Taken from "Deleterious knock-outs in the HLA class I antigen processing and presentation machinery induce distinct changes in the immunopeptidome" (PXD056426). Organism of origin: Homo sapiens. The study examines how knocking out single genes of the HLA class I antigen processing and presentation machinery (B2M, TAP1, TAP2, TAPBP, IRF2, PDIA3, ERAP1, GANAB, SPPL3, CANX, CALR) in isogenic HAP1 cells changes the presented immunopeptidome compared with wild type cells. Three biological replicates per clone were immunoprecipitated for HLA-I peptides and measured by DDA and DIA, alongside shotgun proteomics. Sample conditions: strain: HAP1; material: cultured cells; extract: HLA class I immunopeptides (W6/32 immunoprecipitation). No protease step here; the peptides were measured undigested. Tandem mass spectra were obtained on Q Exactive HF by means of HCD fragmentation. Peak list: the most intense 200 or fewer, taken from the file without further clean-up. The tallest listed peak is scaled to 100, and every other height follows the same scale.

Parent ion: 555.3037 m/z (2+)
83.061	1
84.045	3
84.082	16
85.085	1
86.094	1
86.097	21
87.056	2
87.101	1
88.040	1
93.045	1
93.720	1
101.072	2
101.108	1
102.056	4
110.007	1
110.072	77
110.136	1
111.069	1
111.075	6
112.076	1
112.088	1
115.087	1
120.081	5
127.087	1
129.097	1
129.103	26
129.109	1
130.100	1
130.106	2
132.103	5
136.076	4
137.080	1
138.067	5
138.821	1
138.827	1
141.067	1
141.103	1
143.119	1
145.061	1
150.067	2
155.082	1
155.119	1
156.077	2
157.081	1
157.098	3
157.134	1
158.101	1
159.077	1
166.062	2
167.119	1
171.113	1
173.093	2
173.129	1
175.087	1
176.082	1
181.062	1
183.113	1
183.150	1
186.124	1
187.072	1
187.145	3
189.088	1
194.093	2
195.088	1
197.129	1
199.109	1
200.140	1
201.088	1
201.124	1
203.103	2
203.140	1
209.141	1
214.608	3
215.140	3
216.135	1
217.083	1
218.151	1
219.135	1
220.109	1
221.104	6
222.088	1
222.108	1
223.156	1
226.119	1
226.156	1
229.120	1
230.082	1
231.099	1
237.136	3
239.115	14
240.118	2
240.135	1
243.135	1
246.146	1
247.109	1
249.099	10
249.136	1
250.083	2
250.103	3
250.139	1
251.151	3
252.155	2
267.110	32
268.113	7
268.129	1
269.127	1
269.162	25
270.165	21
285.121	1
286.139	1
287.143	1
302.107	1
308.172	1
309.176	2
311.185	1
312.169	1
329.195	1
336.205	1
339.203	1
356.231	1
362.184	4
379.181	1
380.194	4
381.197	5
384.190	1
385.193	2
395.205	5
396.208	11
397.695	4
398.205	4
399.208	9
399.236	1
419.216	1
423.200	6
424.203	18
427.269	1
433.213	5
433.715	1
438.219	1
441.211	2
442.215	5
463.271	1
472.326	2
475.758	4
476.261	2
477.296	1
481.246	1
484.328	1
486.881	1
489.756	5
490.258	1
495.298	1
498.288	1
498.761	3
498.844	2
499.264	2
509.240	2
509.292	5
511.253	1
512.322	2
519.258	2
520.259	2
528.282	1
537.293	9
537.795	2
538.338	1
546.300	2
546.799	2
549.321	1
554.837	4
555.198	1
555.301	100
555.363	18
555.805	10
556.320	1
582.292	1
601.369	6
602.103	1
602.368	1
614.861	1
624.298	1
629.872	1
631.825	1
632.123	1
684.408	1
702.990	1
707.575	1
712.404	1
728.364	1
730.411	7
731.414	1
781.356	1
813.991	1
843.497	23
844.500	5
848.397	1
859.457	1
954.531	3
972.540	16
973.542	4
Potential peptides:
- HELEERAIL (99%)
Calculated mass: 1108.5877 Da
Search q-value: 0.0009
Source protein: Zinc finger protein 536 (ZNF536, O15090)
Position in protein: 200-208
Order not fixed by the main ion series: none
Annotated peaks:
ion	m/z
prec 2+	555.301
Imm-H	110.072
b2	267.110
y7	843.497
Imm-L/I	86.097
b7-H2O 2+	424.203
y8	972.540
a2	239.115
prec 2+ 13C	555.805
b2-H2O	249.099
b2 13C	268.113
y6	730.411
y5	601.369
Imm-H 13C	111.075
y7 13C	844.500
y1	132.103
b8 2+	489.756
b7 2+	433.213
y8 13C	973.542
b3	380.194
b3-H2O	362.184
b6 2+	397.695
Imm-E	102.056
b2-H2O 13C	250.103
EL-CO internal	215.140
y8-H2O	954.531
Imm-E-H2O	84.045
prec-H2O 2+	546.300
b4	509.240
y4	472.326
a2 13C	240.118
prec-H2O 2+ 13C	546.799
y5 13C	602.368
b7 2+ 13C	433.715
Imm-R-NH3	112.088
b8 2+ 13C	490.258
Imm-L/I 13C	87.101
LEER internal	528.282
y6 13C	731.414
y6-H2O	712.404
EL internal	243.135
b7-NH3	848.397
b8-NH3 2+	481.246